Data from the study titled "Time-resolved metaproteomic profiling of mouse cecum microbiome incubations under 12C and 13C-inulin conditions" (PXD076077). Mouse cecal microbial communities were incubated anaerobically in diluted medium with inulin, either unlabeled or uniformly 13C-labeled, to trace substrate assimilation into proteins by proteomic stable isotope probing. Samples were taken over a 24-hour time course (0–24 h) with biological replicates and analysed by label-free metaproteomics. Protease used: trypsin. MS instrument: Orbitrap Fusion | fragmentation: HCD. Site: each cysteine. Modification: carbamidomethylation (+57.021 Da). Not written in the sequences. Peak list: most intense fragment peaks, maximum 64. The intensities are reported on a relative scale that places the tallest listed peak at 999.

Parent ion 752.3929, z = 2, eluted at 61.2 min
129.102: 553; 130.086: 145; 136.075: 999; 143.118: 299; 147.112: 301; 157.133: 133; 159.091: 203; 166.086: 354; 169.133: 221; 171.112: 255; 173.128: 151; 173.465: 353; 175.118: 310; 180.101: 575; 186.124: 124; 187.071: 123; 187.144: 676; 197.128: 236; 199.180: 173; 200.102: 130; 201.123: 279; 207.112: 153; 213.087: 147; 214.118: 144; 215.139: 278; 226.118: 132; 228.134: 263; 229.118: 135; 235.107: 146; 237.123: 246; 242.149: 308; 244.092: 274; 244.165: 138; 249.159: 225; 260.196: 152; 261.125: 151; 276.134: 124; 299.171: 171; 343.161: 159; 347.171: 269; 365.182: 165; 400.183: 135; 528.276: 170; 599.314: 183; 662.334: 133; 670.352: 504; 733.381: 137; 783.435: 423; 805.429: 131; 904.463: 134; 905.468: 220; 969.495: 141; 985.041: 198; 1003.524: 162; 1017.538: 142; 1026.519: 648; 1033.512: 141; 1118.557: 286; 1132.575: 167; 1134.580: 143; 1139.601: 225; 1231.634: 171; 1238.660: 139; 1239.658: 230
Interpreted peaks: [(166.086, "y1 +F"), (237.123, "y2 +A"), (365.182, "y3 +Q"), (905.468, "y9"), (528.276, "b6"), (599.314, "b7 +A"), (670.352, "b8 +A"), (783.435, "b9 +I"), (969.495, "b11 +GE"), (1026.519, "b12 +G"), (1139.601, "b13 +L"), (347.171, "y3-H2O"), (214.118, "int. AAA"), (242.149, "int. AIG"), (244.092, "int. GEG"), (299.171, "int. GLQ")]
Putative peptide: KAADAAAAIGEGLQAF
Match confidence: 0.99
Alternative assignments: -
Elemental formula: C66H106N18O22
Intensity explained: 29%
Backbone bonds with an ion: 9 of 15
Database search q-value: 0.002
Cleavage: one end was not made by the enzyme